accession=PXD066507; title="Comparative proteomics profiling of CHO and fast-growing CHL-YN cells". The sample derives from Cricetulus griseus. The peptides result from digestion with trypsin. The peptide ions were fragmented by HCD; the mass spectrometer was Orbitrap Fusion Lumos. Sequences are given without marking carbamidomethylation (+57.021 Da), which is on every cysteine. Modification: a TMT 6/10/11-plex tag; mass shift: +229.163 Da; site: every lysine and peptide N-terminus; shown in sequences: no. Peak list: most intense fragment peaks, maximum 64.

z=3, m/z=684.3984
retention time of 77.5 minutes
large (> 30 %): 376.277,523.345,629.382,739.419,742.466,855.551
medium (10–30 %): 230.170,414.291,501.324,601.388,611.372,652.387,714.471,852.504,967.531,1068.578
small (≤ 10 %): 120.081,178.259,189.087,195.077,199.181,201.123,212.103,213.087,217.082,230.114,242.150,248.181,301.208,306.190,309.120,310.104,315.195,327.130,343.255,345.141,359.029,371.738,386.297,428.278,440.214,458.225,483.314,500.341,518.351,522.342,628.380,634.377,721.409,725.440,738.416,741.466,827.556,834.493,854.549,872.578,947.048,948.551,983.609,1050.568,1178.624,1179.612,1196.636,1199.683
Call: AISQLLQTDLSEFK - 0.99
Chemical formula: C87[13C]8H157N19[15N]2O28
Theoretical neutral mass: 2050.1716 Da
Error: +0.9 ppm
Share of listed intensity explained: 89%
Cleavages seen: 13 of 13
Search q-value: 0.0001
Neutral mass: 2050.173 Da
Annotation:
ion	m/z
imm F	120.081
int(TD-CO)	189.087
int(IS)	201.123
int(QT-H2O)	212.103
int(TD)	217.082
int(QT)	230.114
intact tag	230.170
int(QL)	242.150
b1	301.208
int(QTD-H2O)	327.130
int(QTD)	345.141
y1	376.277
a2	386.297
b2	414.291
int(LQTD)	458.225
b3-H2O	483.314
b3	501.324
y2	523.345
a4	601.388
b4-H2O	611.372
b4	629.382
y3-H2O	634.377
y3	652.387
a5	714.471
y4-H2O	721.409
b5-NH3	725.440
y4	739.419
b5	742.466
a6	827.556
y5-H2O	834.493
y5	852.504
b6	855.551
y6	967.531
b7	983.609
y7-H2O	1050.568
y7	1068.578
y8-H2O	1178.624
y8-NH3	1179.612
y8	1196.636
b9	1199.683